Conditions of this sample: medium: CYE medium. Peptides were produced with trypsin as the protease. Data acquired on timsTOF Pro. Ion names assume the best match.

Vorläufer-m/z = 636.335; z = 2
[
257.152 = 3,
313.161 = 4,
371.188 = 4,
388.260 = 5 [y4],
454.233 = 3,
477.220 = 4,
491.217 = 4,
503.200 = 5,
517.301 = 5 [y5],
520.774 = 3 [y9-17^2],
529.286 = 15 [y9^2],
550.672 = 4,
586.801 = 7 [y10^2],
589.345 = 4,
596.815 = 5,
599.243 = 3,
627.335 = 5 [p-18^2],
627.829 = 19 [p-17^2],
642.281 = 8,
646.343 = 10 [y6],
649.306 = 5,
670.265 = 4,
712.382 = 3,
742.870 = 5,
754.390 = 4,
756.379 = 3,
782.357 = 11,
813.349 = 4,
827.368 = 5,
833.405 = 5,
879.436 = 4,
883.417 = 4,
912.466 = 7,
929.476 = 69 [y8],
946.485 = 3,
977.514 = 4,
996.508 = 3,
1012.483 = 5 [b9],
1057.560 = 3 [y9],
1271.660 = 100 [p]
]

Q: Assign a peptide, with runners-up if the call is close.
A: {"VDKPWEEGALK": "99%"}

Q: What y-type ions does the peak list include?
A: y4, y5, y6, y8, y9 and y10.

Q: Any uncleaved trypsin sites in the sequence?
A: Zero.